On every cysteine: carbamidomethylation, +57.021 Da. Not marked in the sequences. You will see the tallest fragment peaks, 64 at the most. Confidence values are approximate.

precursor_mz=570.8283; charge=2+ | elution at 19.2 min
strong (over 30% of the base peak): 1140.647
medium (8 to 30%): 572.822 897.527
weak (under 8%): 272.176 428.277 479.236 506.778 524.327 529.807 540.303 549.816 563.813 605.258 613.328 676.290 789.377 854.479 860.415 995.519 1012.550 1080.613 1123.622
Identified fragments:
272.176 → y2
428.277 → y3
897.527 → y7
1012.550 → y8
506.778 → y8++
524.327 → y4-NH3
995.519 → y8-NH3
1140.647 → precursor
Sequence: KDEVQIRPR
Estimated probability: 85%
Runners-up: n/a
Formula: C48H85N17O15; Calculated mass: 1139.6411 Da; Error: +0.8 ppm; Explained intensity: 79%; Cleavages seen: 4 of 8; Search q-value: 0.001; Termini: one end was not made by the enzyme; Order taken from the database: E3-I6, P8-R9

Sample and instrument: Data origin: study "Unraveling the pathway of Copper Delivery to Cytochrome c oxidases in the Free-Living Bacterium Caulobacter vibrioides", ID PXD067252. Sample from Caulobacter vibrioides NA1000. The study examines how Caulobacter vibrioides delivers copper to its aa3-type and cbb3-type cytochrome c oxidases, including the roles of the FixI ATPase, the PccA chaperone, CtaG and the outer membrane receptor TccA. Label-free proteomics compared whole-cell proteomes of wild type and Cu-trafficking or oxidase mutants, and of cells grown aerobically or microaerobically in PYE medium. The sample: strain: NA1000; material: whole cells. Proteins were cut into peptides with trypsin. The data come from timsTOF Pro.